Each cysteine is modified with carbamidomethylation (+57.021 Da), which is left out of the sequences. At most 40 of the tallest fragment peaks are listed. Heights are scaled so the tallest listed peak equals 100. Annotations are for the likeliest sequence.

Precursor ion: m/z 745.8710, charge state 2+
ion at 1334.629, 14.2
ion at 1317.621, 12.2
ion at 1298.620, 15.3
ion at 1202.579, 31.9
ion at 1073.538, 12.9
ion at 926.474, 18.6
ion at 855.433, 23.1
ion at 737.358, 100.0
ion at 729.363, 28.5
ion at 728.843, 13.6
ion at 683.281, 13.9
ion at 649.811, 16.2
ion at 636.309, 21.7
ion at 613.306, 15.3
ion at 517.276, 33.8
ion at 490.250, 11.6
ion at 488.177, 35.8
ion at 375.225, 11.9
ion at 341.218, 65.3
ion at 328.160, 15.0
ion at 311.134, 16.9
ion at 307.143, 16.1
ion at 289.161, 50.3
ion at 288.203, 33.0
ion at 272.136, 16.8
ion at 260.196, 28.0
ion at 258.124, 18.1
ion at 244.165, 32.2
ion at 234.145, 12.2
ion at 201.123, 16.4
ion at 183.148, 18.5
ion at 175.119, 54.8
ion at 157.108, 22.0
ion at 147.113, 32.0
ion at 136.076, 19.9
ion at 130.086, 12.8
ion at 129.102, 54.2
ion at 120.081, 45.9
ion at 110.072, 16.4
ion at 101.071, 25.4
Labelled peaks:
175.119,y1
289.161,y2
636.309,y5
1334.629,y11
613.306,b5
855.433,b7
926.474,b8
1073.538,b9
1202.579,b10
157.108,y1-H2O
272.136,y2-NH3
1298.620,b11-H2O
649.811,b11-H2O^2+
737.358,p-NH3^2+
328.160,internal-QQA
101.071,Q immonium
120.081,F immonium
Ranking:
1) RQQAELEAFENR, confident
Mods: none; Elemental formula: C62H99N21O22; Calculated monoisotopic mass: 1489.7274 Da; Mass error: +0.1 ppm; Intensity explained: 47%; Backbone bonds with an ion: 7 of 11; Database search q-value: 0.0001; Protein: NF-X1-type zinc finger protein NFXL1 (NFXL1, Q6ZNB6); Residues: 852-863; Organism: Homo sapiens

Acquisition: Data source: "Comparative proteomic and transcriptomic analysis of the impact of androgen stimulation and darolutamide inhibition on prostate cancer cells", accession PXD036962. Species sampled: Homo sapiens. Enzymatic digestion was performed using trypsin. Data were collected with HCD fragmentation on Q Exactive Plus.